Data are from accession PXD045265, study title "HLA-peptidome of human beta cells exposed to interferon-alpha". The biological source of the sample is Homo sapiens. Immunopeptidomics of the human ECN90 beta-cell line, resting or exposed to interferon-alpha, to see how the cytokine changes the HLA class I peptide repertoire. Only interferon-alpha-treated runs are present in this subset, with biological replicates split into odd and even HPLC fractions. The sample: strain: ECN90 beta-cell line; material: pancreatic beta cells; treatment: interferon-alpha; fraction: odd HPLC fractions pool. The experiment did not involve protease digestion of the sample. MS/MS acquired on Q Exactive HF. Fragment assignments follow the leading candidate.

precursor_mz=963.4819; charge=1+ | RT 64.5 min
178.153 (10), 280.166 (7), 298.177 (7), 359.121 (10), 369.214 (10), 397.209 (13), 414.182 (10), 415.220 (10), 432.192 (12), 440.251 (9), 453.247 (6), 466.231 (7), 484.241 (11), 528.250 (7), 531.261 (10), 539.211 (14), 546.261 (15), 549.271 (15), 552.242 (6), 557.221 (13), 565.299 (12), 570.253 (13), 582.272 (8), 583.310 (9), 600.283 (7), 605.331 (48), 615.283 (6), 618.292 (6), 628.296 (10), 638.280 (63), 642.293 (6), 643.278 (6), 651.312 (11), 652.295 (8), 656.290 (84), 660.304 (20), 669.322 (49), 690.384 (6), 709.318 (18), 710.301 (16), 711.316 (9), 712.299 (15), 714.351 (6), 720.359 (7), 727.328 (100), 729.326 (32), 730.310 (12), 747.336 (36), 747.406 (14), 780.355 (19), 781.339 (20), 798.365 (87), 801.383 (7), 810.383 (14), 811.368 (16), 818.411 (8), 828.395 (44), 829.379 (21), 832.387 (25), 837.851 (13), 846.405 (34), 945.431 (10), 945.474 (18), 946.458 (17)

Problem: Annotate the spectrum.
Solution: 397.209: b4-H2O | 415.220: b4 | 432.192: int(SVMN) | 528.250: b5-H2O | 531.261: y5-H2O | 546.261: b5 | 549.271: y5 | 642.293: b6-H2O | 643.278: b6-NH3 | 660.304: b6 | 729.326: b7-H2O | 730.310: b7-NH3 | 747.336: b7 | 818.411: a8 | 828.395: b8-H2O | 829.379: b8-NH3 | 846.405: b8 | 945.474: prec-H2O | 946.458: prec-NH3

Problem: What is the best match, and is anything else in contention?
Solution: VESVMNSVV - 0.99

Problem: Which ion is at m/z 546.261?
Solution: You are looking at b5 at m/z 546.261, which corresponds to the first 5 residues (VESVM), charge 1+.

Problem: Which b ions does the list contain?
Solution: b4, b5, b6, b7 and b8.

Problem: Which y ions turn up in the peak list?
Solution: y5.

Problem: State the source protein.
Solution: Eukaryotic translation initiation factor 3 subunit M (EIF3M, Q7L2H7), residues 60 to 68.